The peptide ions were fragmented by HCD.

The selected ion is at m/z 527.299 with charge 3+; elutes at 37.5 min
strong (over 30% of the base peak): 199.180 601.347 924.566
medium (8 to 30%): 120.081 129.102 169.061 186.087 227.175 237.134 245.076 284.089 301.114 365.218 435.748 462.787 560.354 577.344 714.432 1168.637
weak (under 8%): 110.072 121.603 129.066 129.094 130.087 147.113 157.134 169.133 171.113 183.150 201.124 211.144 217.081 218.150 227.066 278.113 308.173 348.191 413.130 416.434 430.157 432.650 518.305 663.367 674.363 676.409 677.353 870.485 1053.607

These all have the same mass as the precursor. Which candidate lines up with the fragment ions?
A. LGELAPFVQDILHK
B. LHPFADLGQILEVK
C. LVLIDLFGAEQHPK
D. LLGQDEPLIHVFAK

D.

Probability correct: 0.99
Peak assignments:
- H immonium, 110.072
- F immonium, 120.081
- y1-H2O, 129.102
- y1-NH3, 130.087
- y1, 147.113
- int(LG), 171.113
- int(PL-CO), 183.150
- int(GQ), 186.087
- a2, 199.180
- y2-NH3, 201.124
- int(PL), 211.144
- int(DE-CO), 217.081
- y2, 218.150
- int(DE-H2O), 227.066
- b2, 227.175
- int(HV), 237.134
- int(DE), 245.076
- int(GQD), 301.114
- y3-NH3, 348.191
- y3, 365.218
- int(GQDE), 430.157
- y8²⁺, 462.787
- y9-H2O²⁺, 518.305
- int(PLIHV), 560.354
- y5, 601.347
- y6, 714.432
- y8, 924.566
- y9, 1053.607
- y10, 1168.637